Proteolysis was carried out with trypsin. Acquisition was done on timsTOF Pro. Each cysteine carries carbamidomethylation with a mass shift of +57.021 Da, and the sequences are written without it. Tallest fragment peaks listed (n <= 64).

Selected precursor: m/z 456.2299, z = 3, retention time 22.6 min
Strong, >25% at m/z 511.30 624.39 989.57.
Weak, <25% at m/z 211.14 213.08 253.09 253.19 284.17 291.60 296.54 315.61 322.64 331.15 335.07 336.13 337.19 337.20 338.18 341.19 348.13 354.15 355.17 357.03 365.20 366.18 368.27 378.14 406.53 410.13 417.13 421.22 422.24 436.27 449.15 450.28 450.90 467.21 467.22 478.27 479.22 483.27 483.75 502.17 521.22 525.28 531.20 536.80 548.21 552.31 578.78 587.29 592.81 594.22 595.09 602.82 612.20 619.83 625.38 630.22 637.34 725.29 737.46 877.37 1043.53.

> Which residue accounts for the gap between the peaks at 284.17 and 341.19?
The observed gap, 57.02, agrees with the residue mass of glycine (G), 57.02.

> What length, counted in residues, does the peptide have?
Its length is 12 residues.

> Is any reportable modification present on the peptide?
Yes. To be listed: oxidation on M2.

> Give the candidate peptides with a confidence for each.
EM(+15.99)TDHLIGLGHK
Estimated confidence: 99%

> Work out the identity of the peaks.
| m/z | ion |
|---|---|
| 284.17 | y2 |
| 315.61 | b5^2 |
| 341.19 | y3 |
| 365.20 | internal GLGH |
| 436.27 | y4-H2O |
| 467.22 | internal TDHL |
| 511.30 | y5 |
| 536.80 | y10-H2O^2 |
| 612.20 | b5-H2O |
| 624.39 | y6 |
| 630.22 | b5 |
| 725.29 | b6-H2O |
| 737.46 | y7 |
| 989.57 | y9 |

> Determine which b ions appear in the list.
b5.

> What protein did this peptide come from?
SalR-family ligand-binding transcriptional regulator (CCNA_02401, A0A0H3CAD0), residues 180 to 191.